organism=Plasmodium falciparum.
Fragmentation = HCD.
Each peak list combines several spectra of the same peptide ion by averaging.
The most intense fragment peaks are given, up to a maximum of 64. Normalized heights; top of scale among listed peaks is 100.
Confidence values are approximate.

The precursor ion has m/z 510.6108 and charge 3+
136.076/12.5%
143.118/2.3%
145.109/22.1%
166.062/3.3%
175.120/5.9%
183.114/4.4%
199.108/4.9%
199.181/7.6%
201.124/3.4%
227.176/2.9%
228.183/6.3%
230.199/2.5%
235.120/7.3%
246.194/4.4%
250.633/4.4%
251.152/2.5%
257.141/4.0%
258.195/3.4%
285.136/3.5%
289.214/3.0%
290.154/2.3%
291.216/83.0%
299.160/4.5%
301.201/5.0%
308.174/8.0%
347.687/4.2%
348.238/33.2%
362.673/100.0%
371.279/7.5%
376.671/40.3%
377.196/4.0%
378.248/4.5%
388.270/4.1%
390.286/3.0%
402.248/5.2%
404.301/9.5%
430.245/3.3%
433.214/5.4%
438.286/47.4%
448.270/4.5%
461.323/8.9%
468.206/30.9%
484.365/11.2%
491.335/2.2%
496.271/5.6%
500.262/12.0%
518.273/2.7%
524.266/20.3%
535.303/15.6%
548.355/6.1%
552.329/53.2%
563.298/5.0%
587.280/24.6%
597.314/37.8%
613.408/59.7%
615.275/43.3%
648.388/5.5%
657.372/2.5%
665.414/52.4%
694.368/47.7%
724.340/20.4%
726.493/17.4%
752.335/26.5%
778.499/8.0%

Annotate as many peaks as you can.
291.216 y1 | 438.286 y2 | 552.329 y3 | 665.414 y4 | 778.499 y5 | 308.174 b1 | 468.206 b2 | 615.275 b3 | 752.335 b4 | 376.671 b4++ | 433.214 b5++ | 535.303 y3-NH3 | 648.388 y4-NH3 | 587.280 a3 | 724.340 a4 | 199.181 internal IL-CO | 227.176 internal IL | 251.152 internal HI | 257.141 internal FH-CO | 285.136 internal FH | 136.076 immonium Y | 145.109 cleaved tag

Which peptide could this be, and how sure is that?
[iTRAQ4plex]-YC[Carbamidomethyl]FHILNFK[iTRAQ4plex], probability 99%

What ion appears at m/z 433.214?
m/z 433.214 corresponds to b5++, i.e. the first 5 residues (YCFHI), charge 2+.